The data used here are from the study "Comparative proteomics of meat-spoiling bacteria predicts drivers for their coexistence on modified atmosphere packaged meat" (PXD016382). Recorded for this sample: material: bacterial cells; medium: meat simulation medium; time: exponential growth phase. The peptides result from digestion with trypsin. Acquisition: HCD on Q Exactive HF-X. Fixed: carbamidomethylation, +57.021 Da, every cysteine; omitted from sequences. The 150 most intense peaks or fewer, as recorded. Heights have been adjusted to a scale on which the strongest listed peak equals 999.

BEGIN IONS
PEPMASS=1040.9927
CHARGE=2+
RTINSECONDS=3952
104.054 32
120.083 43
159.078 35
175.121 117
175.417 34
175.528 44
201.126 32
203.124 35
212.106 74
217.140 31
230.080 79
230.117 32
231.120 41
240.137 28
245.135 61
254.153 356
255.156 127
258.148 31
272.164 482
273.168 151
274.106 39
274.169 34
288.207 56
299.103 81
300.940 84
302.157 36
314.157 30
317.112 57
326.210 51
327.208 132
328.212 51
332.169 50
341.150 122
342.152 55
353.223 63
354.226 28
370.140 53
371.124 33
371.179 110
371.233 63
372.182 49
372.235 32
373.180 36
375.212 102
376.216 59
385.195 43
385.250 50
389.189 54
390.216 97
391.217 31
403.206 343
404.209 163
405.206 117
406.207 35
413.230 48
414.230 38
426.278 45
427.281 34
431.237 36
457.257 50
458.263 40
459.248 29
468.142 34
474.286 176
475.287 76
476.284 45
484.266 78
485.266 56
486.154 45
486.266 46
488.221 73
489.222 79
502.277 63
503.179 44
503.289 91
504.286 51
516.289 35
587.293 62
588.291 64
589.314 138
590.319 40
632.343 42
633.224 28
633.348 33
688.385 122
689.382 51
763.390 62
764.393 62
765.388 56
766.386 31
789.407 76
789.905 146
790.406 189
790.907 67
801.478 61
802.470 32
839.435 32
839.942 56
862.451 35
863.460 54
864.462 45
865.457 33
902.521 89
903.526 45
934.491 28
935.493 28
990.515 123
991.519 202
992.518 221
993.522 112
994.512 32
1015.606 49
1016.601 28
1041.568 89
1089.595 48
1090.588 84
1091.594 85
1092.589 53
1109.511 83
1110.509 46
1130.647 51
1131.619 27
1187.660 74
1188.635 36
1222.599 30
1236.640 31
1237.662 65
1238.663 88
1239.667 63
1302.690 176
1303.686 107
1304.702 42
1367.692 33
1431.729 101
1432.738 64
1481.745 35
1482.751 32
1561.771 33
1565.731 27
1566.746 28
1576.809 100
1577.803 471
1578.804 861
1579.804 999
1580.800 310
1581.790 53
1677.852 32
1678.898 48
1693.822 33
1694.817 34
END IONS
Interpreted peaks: 175.12 = y_1 +R | 288.21 = y_2 +L | 474.29 = y_3 +W | 589.31 = y_4 +D | 688.39 = y_5 +V | 801.48 = y_6 +I | 902.52 = y_7 +T | 1015.61 = y_8 +L | 1130.65 = y_9 +D | 1187.66 = y_10 +G | 1302.69 = y_11 +N(+0.98) | 1431.73 = y_12 +E | 1578.80 = y_13 +F | 789.91 = y_13^2 | 1693.82 = y_14 +D | 230.08 = b_2 +DN | 317.11 = b_3 +S | 503.18 = b_5 +AD | 457.26 = y_3-17 | 1561.77 = y_13-17 | 299.10 = b_3-18 | 370.14 = b_4-18 | 371.12 = b_4-17 | 486.15 = b_5-17 | 633.22 = b_6-17 | 274.11 = SAD internal | 120.08 = Imm-F | 475.29 = y_3 M+1 | 590.32 = y_4 M+1 | 689.38 = y_5 M+1 | 790.41 = y_13^2 M+1 | 790.91 = y_13^2 M+2 | 903.53 = y_7 M+1 | 1016.60 = y_8 M+1 | 1303.69 = y_11 M+1 | 1432.74 = y_12 M+1 | 1579.80 = y_13 M+1 | 1580.80 = y_13 M+2 | 1581.79 = y_13 M+3 | 1694.82 = y_14 M+1
Putative IDs:
1. DNSADFEN(+0.98)GDLTIVDWLR (confident)
Molecular formula: C90H133N23O34 | Error: +15.5 ppm | Share of listed intensity explained: 38% | Cleavages seen: 16 of 17 | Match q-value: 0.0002 | Protein: ABC-F family ATPase (CKN69_04110, A0A2R7ZUQ6) | Position in protein: 390-407 | Observed mass: 2079.971 Da | Order not fixed by the main ion series: D1-N2